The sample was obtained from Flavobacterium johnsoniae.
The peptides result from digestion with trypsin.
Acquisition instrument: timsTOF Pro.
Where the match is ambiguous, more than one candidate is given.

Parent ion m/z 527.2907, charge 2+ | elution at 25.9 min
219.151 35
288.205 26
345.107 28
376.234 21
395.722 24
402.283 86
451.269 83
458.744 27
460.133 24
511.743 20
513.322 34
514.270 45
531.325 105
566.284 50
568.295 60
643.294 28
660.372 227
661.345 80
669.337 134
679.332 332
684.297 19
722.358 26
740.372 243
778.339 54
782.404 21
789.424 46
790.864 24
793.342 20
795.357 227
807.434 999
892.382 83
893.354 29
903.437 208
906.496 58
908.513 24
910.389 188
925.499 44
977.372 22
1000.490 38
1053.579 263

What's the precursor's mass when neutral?
Computed: 1052.567 Da. Method: (m/z − 1.00728) × 2.

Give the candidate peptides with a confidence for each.
FVFEEVRK (almost certain)

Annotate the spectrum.
402.283: y3, 531.325: y4, 660.372: y5, 807.434: y6, 906.496: y7, 513.322: y4-18, 789.424: y6-18, 219.151: a2, 1053.579: parent

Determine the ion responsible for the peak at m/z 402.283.
The m/z 402.283 peak is y3, meaning the last 3 residues (VRK), charge 1+.

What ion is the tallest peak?
The peak at m/z 807.434 is the ion y6, which here means the last 6 residues (FEEVRK), charge 1+.

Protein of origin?
Hypothetical lipoprotein (Fjoh_2845, A5FG02), residues 135 to 142.

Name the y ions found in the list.
y3, y4, y5, y6 and y7.